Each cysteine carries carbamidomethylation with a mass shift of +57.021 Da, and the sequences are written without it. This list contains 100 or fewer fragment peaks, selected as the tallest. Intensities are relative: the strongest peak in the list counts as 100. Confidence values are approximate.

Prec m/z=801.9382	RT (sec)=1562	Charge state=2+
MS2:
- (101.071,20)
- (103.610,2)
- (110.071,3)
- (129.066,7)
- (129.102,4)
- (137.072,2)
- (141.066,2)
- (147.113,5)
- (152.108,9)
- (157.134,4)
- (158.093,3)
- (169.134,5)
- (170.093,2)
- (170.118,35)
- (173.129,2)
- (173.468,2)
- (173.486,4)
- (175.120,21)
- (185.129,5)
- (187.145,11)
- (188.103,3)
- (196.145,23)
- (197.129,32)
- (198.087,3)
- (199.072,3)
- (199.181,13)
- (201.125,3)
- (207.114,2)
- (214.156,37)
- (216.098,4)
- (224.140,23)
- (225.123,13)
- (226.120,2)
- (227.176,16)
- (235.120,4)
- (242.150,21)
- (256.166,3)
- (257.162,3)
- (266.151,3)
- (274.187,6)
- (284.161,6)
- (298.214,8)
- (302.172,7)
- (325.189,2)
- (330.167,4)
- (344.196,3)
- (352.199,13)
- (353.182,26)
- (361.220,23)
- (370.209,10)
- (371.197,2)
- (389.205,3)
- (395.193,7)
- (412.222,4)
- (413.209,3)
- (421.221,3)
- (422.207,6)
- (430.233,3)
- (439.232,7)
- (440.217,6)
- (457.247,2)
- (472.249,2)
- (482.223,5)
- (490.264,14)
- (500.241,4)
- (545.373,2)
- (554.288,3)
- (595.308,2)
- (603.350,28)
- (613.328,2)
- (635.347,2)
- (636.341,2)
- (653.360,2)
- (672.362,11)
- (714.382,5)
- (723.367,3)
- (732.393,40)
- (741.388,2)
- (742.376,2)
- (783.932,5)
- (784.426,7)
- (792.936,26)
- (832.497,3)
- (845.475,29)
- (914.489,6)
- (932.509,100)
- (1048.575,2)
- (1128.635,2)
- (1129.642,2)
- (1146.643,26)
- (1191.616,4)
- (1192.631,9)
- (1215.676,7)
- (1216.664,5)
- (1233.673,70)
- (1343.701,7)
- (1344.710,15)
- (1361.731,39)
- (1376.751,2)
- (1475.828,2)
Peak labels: y1 +R (175.120); y2 +V (274.187); y3 +S (361.220); y4 +E (490.264); y5 +L (603.350); y6 +E (732.393); y7 +I (845.475); y8 +S (932.509); y9 +K(+86.04) (1146.643); y10 +S (1233.673); y11 +Q (1361.731); b2 +QL (242.150); b3 +Q (370.209); b4 +S (457.247); y1-17 (158.093); y2-17 (257.162); y3-17 (344.196); y4-18 (472.249); y6-18 (714.382); y8-18 (914.489); y9-18 (1128.635); y10-18 (1215.676); y11-17 (1344.710); y11-18^2 (672.362); b2-18 (224.140); b2-17 (225.123); b3-18 (352.199); b3-17 (353.182); b4-18 (439.232); b4-17 (440.217); b5-18 (653.360); b6-17 (741.388); b6-17^2 (371.197); b10-17^2 (613.328); a1 (101.071); a2 (214.156); prec-18^2 (792.936); int. SI-28 (173.129); int. QS-28 (188.103); int. QS-18 (198.087); int. SI (201.125); int. QS (216.098); int. SK(+86.04)-18 (284.161); int. SK(+86.04) (302.172); int. SIE (330.167); int. SK(+86.04)S (389.205); int. QSK(+86.04)-18 (412.222); int. QSK(+86.04) (430.233); y9-18 isotope (1129.642)
Rank 1: QLQSK(+86.04)SIELESVR
Conf.: fairly high
Next best: none in contention
Mods: hydroxyisobutyrylation on K5; Chemical formula: C68H119N19O25; Calculated mass: 1601.8624 Da; Mass error: -0.4 ppm; Share of listed intensity explained: 70%; Bond coverage: 11 of 12; Protein's organism: Mus musculus; Observed mass: 1601.862 Da; Order taken from the database: Q1-L2

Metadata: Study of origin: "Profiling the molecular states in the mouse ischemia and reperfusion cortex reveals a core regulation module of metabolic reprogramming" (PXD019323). The material is from Mus musculus. The proteins had been digested by trypsin. Note that the data were acquired on Q Exactive Plus with HCD fragmentation.